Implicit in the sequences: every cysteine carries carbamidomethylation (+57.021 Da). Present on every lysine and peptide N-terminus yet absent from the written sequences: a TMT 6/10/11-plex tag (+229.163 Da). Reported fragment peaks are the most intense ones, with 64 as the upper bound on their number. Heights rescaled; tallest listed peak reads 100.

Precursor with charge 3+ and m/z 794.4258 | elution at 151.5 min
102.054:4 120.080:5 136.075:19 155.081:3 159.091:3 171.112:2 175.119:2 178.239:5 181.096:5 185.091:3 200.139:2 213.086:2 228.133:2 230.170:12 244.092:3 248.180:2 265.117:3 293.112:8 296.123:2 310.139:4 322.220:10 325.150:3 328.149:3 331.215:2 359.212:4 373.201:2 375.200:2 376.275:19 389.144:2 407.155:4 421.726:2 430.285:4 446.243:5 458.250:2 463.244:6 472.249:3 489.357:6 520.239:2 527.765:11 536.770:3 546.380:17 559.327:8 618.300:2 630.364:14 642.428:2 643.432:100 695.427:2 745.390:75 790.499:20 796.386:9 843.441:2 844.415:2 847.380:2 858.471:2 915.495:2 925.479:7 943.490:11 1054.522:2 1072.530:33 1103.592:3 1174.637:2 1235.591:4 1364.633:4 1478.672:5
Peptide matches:
  ESLADPTEYENLFPGLK - 99%
Mods: only the fixed ones; Chemical formula: C103[13C]8H171N21[15N]2O34; Precursor mass error: -0.5 ppm; Backbone bonds with an ion: 15 of 16; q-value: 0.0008; Protein: Coatomer subunit beta' (COPB2, A0ABI7XSD1); Residues: 786-802; Taxon: Felis catus; Termini: one end was not made by the enzyme
Peak labels: y4 643.43; b5 745.39; b8 1072.53; y5 790.50; y1 376.28; imm. Y 136.08; y3 546.38; b4 630.36; cleaved tag 230.17; b7 943.49; y4(2+) 322.22; b3 559.33; internal EY 293.11; b7-H2O 925.48; y2 489.36; imm. F 120.08; b2 446.24; b11 1478.67; internal PTE-H2O 310.14; internal YEN 407.16; b9 1235.59; imm. E 102.05; b10 1364.63; b1 359.21; internal PG 155.08; internal PTE 328.15; internal DP-CO 185.09; internal EN 244.09; internal EY-CO 265.12; internal GL 171.11; internal NLF 375.20; a1 331.22; b8-H2O 1054.52; internal NL 228.13; a7 915.50; internal YEN-H2O 389.14; internal YENL 520.24; internal DP 213.09; internal NL-CO 200.14

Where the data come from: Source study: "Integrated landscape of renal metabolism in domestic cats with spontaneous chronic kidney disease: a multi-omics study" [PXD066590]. The sample was prepared from Felis catus. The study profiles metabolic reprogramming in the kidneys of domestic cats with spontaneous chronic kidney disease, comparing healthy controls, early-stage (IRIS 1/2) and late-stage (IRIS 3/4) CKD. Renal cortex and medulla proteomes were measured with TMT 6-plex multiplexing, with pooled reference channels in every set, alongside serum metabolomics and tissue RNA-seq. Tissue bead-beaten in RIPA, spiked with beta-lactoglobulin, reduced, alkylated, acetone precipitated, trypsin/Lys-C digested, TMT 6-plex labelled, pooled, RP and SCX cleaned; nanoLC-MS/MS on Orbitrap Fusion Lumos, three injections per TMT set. Experimental condition: material: kidney cortex. Digestion was done with trypsin. Tandem mass spectra were obtained on Orbitrap Fusion Lumos.